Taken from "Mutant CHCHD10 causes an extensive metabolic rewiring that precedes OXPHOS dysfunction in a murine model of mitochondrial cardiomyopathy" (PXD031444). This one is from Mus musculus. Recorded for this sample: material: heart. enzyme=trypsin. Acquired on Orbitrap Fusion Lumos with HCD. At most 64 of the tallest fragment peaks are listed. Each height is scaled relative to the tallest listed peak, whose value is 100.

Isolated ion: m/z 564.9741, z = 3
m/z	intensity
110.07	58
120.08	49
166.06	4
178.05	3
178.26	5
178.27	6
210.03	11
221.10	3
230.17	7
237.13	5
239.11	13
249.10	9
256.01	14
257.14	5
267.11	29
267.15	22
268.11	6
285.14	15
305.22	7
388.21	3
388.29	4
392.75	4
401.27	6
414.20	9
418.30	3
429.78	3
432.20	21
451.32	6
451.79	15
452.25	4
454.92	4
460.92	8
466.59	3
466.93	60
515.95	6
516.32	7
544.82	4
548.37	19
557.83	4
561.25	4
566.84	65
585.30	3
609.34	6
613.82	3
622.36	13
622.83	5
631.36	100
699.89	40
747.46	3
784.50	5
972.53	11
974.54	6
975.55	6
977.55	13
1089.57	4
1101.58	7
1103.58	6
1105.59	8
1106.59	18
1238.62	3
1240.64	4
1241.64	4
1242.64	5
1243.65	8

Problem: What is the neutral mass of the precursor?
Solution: 1691.900 Da; that is (m/z − 1.00728) times 3.

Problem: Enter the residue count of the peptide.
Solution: Residue count: 11.

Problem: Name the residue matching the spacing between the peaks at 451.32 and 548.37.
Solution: The gap comes to 97.05. The residue that fits is proline (P), residue mass 97.05.

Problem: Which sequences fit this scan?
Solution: FFHETETPRPK(+304.21) [99%]

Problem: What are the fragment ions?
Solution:
* 631.36 = y8++
* 566.84 = y7++
* 466.93 = y9+++
* 110.07 = immonium H
* 120.08 = immonium F
* 699.89 = y9++
* 267.11 = int. HE
* 267.15 = a2
* 432.20 = b3
* 548.37 = y2
* 451.79 = y5++
* 285.14 = int. FH
* 622.36 = y8-H2O++
* 239.11 = int. HE-CO
* 414.20 = b3-H2O
* 249.10 = int. HE-H2O
* 305.22 = whole tag
* 516.32 = y6++
* 401.27 = y4++
* 451.32 = y1
* 515.95 = y10+++
* 784.50 = y4-NH3
* 257.14 = int. FH-CO
* 561.25 = b4
* 557.83 = y7-H2O++
* 392.75 = y4-NH3++